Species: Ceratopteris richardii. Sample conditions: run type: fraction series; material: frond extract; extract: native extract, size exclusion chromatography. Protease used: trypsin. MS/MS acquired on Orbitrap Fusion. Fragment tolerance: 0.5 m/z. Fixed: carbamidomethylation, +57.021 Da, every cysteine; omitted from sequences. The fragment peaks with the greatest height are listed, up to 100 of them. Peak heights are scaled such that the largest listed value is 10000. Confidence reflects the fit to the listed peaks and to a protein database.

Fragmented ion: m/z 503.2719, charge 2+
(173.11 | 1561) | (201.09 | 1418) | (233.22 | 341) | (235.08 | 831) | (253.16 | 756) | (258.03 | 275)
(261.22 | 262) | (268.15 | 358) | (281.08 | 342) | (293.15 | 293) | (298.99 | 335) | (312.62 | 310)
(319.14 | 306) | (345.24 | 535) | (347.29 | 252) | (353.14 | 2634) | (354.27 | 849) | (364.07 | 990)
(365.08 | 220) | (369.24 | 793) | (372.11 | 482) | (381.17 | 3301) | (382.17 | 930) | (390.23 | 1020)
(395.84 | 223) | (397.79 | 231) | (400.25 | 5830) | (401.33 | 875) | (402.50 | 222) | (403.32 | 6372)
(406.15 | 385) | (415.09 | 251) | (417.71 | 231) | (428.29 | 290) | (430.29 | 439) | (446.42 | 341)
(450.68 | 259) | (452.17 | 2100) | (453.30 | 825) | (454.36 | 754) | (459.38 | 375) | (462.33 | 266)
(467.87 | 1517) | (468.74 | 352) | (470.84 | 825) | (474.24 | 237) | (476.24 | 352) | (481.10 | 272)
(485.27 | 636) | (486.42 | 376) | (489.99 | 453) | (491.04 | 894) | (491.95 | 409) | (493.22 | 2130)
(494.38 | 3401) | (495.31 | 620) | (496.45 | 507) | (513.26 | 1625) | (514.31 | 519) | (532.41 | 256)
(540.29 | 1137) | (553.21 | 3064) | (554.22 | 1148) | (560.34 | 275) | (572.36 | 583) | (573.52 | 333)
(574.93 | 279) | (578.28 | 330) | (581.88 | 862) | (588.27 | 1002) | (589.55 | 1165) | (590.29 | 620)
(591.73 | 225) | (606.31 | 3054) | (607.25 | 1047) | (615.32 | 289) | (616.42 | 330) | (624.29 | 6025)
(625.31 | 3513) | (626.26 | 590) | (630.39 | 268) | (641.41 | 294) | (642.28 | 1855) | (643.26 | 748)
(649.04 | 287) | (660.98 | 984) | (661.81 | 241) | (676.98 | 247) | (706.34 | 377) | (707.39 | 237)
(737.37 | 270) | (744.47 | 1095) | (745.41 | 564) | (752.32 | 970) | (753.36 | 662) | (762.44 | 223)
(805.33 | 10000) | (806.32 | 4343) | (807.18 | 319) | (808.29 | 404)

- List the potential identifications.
  SIYEIPGAR
Conf.: confident, 98%
Close rivals: -

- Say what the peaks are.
  173.11 a2
201.09 b2
364.07 b3
365.08 b3+i
400.25 y4
401.33 y4+i
403.32 y7(2+)
493.22 b4
494.38 parent-H2O(2+)
513.26 y5
514.31 y5+i
588.27 b5-H2O
606.31 b5
607.25 b5+i
642.28 y6
643.26 y6+i
805.33 y7
806.32 y7+i